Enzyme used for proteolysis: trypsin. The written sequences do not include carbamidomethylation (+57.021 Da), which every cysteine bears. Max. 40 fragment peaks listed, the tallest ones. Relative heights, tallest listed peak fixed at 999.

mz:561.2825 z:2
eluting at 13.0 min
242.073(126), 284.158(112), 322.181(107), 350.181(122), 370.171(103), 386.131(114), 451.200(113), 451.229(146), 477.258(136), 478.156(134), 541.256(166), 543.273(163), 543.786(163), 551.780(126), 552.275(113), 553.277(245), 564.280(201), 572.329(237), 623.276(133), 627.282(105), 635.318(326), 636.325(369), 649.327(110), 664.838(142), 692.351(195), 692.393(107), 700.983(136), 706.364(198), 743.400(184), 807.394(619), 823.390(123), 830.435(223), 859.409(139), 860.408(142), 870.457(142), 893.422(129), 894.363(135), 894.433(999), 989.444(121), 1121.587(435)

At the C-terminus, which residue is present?
The residue is arginine (R).

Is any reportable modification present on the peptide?
Yes, this peptide carries oxidation on M8.

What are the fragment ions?
451.200 -> y3+ +M(ox)ER, 564.280 -> y4+ +I, 635.318 -> y5+ +A, 706.364 -> y6+ +A, 807.394 -> y7+ +T, 894.433 -> y8+ +S, 743.400 -> y7-CH4SO+, 830.435 -> y8-CH4SO+, 541.256 -> b6-NH3+, 552.275 -> precursor-H2O++

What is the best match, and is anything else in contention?
NLSTAAIM(ox)ER
Match probability: 99%

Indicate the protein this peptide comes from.
Protein pleiotropic regulatory locus 1-like (LOC104215047, A0A1U7V9P7, Nicotiana sylvestris), residues 140 to 149 (other genes whose proteins hold it: 1).

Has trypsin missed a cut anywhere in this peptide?
None were missed.

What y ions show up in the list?
y3, y4, y5, y6, y7 and y8.